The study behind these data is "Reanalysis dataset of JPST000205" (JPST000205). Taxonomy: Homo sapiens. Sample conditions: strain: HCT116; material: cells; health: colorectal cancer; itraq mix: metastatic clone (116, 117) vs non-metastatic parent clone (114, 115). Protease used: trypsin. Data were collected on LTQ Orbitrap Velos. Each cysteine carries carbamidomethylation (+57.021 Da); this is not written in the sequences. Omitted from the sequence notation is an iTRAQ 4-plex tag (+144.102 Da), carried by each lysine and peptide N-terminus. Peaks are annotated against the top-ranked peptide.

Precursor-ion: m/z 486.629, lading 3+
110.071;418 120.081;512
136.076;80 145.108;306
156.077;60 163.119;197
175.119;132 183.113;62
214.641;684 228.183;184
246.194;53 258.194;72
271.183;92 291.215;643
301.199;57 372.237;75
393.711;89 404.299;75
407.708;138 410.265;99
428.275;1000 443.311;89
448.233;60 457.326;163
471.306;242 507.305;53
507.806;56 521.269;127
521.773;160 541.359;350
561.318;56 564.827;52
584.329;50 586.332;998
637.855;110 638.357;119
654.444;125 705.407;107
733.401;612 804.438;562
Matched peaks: 291.215: y1 +K, 428.275: y2 +H, 214.641: y2^2, 541.359: y3 +I, 271.183: y3^2, 654.444: y4 +L, 258.194: b1 +L, 372.237: b2 +N, 471.306: b3 +V, 586.332: b4 +D, 733.401: b5 +F, 804.438: b6 +A, 410.265: y2-H2O, 443.311: a3, 705.407: a5, 110.071: imm H, 120.081: imm F, 145.108: whole tag
Sequences that fit:
1. LNVDFALIHK (99%)
PTMs: only the fixed ones
Chemical formula: C63[13C]6H112N16[15N]2O16
Matched intensity: 77%
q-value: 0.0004
Neutral mass: 1456.865 Da